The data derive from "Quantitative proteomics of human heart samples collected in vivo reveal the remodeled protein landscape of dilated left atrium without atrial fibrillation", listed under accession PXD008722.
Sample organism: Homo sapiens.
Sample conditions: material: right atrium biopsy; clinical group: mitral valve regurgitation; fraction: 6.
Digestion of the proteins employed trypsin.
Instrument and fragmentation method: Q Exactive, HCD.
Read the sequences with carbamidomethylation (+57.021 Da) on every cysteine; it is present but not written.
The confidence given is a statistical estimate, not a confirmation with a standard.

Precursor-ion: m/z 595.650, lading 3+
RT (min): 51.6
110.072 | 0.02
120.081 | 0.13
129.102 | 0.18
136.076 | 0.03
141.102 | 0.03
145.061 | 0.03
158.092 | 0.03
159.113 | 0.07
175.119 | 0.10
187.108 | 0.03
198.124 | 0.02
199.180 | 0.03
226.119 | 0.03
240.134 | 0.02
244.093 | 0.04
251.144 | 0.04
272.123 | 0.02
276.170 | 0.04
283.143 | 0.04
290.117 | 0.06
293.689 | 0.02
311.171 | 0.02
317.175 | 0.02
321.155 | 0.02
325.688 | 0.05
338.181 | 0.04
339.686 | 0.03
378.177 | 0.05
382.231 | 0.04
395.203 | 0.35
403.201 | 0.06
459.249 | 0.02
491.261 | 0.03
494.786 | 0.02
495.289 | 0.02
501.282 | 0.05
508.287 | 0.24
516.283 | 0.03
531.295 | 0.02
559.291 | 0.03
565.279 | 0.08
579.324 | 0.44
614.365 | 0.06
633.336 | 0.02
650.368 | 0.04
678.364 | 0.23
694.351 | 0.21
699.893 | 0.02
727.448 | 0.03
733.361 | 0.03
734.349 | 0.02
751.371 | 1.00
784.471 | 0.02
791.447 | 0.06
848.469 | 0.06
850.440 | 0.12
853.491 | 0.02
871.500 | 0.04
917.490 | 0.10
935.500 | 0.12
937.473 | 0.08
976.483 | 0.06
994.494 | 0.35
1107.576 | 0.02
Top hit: FKAAM[+15.9949]LLGSVGDALGYR [very strong]
Calculated monoisotopic mass: 1783.9291 Da
Protein's organism: Homo sapiens
Precursor neutral mass: 1783.928 Da
Residues whose order the peaks leave open: F1-K2, A3-M5
Fragment matches:
751.371 y7
579.324 y5
994.494 y10
395.203 y3
508.287 y4
678.364 b6
694.351 y6
120.081 F immonium
935.500 b9
850.440 y8
917.490 b9-H2O
175.119 y1
937.473 y9
565.279 b5
159.113 SV-CO internal
791.447 b7
848.469 b8
403.201 AAM[+15.9949]L internal
614.365 b6-CH4SO
290.117 AAM[+15.9949] internal
976.483 y10-H2O
378.177 y3-NH3
501.282 b5-CH4SO
871.500 b9-CH4SO
244.093 GDA internal
276.170 b2
650.368 a6
283.143 b5++
338.181 y2
158.092 y1-NH3
727.448 b7-CH4SO
339.686 b6++
145.061 GS internal
136.076 Y immonium
187.108 SV internal
733.361 y7-H2O
491.261 y4-NH3
321.155 y2-NH3
272.123 VGD internal
734.349 y7-NH3
1107.576 y11
784.471 b8-CH4SO
459.249 b9-H2O++